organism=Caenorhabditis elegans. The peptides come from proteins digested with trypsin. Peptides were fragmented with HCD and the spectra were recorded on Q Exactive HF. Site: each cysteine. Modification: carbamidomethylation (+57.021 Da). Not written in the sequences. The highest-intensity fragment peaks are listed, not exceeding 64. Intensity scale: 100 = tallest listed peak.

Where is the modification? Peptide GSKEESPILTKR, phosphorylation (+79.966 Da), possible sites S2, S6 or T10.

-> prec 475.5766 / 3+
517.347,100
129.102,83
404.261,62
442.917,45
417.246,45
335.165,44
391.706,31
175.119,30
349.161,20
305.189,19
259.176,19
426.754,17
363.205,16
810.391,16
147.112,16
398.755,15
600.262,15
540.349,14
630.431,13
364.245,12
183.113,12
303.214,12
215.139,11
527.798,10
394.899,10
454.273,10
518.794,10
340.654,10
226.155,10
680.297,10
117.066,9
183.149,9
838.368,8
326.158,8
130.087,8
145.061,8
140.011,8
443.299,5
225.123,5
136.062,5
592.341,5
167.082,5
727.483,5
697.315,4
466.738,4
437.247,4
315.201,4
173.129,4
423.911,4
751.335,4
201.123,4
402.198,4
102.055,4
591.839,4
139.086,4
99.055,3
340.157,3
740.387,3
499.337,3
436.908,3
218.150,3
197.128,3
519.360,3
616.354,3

The peptide is GSKEES[Phospho]PILTKR; the site is S6. The ions b(2) at 145.061 and b(4) at 402.198 fit S6 and not S2. Checked against y(4)++ at 259.176, y(3) at 404.261 and y(4) at 517.347: S6 fits, no fit for T10.

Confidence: 99%
Fragment matches: Imm-E 102.055 | a(2) 117.066 | b(2) 145.061 | y(1) 175.119 | int. LT-H2O 197.128 | int. LT 215.139 | y(4)++ 259.176 | y(2) 303.214 | b(7)-H3PO4++ 349.161 | y(6)++ 364.245 | y(7)-H3PO4++ 398.755 | b(4) 402.198 | y(3) 404.261 | precursor-H3PO4+++ 442.917 | y(4)-H2O 499.337 | y(4) 517.347 | y(9)-H3PO4++ 527.798 | b(6)-H3PO4 600.262 | y(5) 630.431 | b(7)-H3PO4 697.315 | y(6) 727.483